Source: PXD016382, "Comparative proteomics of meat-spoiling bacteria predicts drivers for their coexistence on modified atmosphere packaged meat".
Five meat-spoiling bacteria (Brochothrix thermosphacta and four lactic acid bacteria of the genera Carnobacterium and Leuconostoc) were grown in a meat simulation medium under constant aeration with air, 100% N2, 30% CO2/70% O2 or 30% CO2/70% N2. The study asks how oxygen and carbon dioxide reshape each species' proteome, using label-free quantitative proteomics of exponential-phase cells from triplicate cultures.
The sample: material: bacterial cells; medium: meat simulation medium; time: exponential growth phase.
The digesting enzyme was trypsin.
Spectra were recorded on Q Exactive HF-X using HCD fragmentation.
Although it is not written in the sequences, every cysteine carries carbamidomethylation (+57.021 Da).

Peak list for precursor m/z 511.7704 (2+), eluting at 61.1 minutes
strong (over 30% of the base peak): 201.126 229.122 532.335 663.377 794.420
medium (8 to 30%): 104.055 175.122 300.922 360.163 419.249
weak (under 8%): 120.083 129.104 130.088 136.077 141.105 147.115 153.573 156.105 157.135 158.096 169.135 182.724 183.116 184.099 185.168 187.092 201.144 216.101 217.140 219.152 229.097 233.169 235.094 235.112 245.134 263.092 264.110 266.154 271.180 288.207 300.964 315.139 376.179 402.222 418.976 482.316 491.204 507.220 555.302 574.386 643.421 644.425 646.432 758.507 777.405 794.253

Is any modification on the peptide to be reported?
No modifications to list.

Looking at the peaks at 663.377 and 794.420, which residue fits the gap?
Gap: 131.043 | Match: methionine (M) | Residue mass: 131.040

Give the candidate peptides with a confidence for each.
1) DLMMIMLR (confidence 0.99)

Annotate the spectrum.
* 175.122 = y1
* 288.207 = y2
* 419.249 = y3
* 532.335 = y4
* 663.377 = y5
* 794.420 = y6
* 229.122 = b2
* 360.163 = b3
* 491.204 = b4
* 158.096 = y1-NH3
* 271.180 = y2-NH3
* 402.222 = y3-NH3
* 201.126 = a2
* 217.140 = int LM-CO
* 245.134 = int LM
* 263.092 = int MM
* 376.179 = int LMM
* 507.220 = int MMIM
* 104.055 = imm. M

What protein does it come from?
Chromate transporter (chrB, A0A1D2LU85, Brochothrix thermosphacta), residues 10 to 17.

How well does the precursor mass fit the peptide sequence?
The mass error is +13.7 ppm, as the calculated m/z is 511.7634.

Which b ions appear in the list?
b2, b3 and b4.

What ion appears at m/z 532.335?
m/z 532.335, ion y4, the last 4 residues (IMLR), charge 1+.